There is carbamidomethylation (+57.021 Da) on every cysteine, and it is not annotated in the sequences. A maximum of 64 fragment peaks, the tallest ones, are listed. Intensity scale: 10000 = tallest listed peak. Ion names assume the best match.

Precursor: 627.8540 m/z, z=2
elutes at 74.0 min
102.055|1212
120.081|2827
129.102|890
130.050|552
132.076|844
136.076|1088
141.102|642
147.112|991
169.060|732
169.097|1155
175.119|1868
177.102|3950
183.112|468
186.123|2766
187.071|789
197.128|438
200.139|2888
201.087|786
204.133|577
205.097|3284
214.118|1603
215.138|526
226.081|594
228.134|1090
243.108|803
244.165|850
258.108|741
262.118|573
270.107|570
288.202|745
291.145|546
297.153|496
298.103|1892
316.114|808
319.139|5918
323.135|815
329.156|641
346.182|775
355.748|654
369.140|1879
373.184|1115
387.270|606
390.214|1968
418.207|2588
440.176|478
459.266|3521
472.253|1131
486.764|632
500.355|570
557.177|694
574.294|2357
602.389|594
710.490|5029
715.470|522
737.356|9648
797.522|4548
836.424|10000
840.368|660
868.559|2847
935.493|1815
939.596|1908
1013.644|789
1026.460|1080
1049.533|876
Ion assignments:
y(1) 175.119
y(2) 288.202
y(3) 387.270
y(4) 500.355
y(6) 710.490
y(6)++ 355.748
y(7) 797.522
y(8) 868.559
y(9) 939.596
b(2) 187.071
b(3) 316.114
b(2)-H2O 169.060
b(3)-H2O 298.103
b(4)-H2O 369.140
b(5)-H2O 440.176
a(1) 102.055
GEA internal 258.108
Candidate: EGEAASPIIVLR (confident)
Modifications: none; Chemical formula: C55H95N15O18; Theoretical neutral mass: 1253.6980 Da; Mass error: -3.6 ppm; Bonds covered: 9 of 11; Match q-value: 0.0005

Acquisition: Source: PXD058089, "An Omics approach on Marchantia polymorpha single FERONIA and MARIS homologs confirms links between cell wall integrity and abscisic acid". The sample was obtained from Marchantia polymorpha. Conditions of this sample: run type: fraction series; material: thallus with rhizoids; pooled conditions: Tak-1, Tak-2, Mpfer-1, Mpmri-1; extract: strong cation exchange fractionation; fraction: SCX fraction 5. The enzyme used for digestion was trypsin. The fragmentation method was HCD, and the measurements were made on Q Exactive Plus.